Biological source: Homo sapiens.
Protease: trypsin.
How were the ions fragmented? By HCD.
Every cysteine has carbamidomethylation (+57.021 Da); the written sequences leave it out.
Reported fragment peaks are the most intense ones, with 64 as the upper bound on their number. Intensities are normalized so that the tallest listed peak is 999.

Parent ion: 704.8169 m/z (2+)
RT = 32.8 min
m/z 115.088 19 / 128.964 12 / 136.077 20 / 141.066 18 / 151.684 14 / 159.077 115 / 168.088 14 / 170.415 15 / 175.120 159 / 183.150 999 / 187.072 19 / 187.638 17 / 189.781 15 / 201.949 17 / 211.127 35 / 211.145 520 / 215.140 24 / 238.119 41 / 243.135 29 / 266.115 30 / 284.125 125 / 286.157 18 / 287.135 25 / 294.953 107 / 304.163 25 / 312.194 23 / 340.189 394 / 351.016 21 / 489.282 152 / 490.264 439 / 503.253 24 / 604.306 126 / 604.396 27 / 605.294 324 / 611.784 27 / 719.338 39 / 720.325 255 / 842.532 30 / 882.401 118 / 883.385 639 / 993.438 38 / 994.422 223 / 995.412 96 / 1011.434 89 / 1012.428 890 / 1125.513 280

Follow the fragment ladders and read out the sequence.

The precursor at m/z 704.8169, charge 2+, has a neutral mass of 1407.619 Da.

The y ions, taken from the C-terminus, build up from water plus a proton (19.018):
y1 175.120: +156.102 = R
y2 304.163: +129.043 = maybe E
y4 490.264: +186.101 = a gap consistent with S + V
y5 605.294: +115.030 = D
y6 720.325: +115.031 = D
y7 883.385: +163.060 = Y
y8 1012.428: +129.043 = E
y9 1125.513: +113.085 = L/I
Whole peptide (MH+) minus the last y ion: 283.11 = a gap consistent with P + W

b ions: N-terminus first, starting mass one proton (1.007):
b? 187.072: +186.065 = a gap consistent with W, or A + D, or E + G
b? 284.125: +97.053 = P

Combined: [186.065 Da]PLEYDD[186.101 Da][129.043 Da]R. These steps give only the mass of each gap. Read L as L or I.

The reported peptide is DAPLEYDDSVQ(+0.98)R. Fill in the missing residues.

186.065 Da is DA, whose residues add up to 186.064.
186.101 Da is SV, whose residues add up to 186.100.
129.043 Da is Q(+0.98), whose residues add up to 129.043.
Calculated mass 1407.615 Da; observed 1407.619 Da.

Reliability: secure, 99%
Fragment ions:
136.08	imm(Y)
159.08	a2
175.12	y1
183.15	internal PL-CO
187.07	b2
211.15	internal PL
215.14	internal LE-CO
243.14	internal LE
266.12	b3-H2O
284.13	b3
287.14	y2-NH3
304.16	y2
340.19	internal PLE
490.26	y4
503.25	internal PLEY
605.29	y5
611.78	y10++
720.33	y6
883.39	y7
994.42	y8-H2O
1012.43	y8
1125.51	y9